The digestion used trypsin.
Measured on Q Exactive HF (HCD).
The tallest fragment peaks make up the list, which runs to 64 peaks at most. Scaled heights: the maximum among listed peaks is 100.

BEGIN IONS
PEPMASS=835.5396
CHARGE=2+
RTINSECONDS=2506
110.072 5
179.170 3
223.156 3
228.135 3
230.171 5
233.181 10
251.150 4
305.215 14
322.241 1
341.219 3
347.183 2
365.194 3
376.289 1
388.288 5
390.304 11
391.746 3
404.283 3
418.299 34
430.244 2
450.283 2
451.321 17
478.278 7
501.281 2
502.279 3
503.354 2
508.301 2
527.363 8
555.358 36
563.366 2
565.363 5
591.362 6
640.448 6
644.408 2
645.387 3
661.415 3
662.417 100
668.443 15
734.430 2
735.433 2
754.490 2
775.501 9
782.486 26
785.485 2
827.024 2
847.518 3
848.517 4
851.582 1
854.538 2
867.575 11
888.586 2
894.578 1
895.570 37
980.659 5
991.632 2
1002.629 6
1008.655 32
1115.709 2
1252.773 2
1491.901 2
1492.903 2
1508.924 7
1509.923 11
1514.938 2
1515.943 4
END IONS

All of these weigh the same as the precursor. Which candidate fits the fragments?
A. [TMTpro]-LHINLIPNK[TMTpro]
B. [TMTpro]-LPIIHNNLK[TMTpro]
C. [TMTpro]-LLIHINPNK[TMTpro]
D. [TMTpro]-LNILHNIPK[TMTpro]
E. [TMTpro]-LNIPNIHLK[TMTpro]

A
In terms of matched b and y ions, the counts are 15 for A, 3 for B, 6 for C, 5 for D and 3 for E.

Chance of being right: 99%
Marked peaks: 451.321 = y1 +K[TMTpro] | 565.363 = y2 +N | 662.417 = y3 +P | 775.501 = y4 +I | 888.586 = y5 +L | 1002.629 = y6 +N | 1115.709 = y7 +I | 1252.773 = y8 +H | 418.299 = b1 +[TMTpro]-L | 555.358 = b2 +H | 668.443 = b3 +I | 782.486 = b4 +N | 391.746 = b4(2+) | 895.570 = b5 +L | 1008.655 = b6 +I | 644.408 = y3-H2O | 645.387 = y3-NH3 | 991.632 = b6-NH3 | 390.304 = a1 | 527.363 = a2 | 640.448 = a3 | 754.490 = a4 | 867.575 = a5 | 980.659 = a6 | 827.024 = precursor-NH3(2+) | 223.156 = int. HI-CO | 228.135 = int. IN | 251.150 = int. HI | 341.219 = int. INL | 365.194 = int. HIN | 478.278 = int. HINL | 110.072 = imm H | 305.215 = whole tag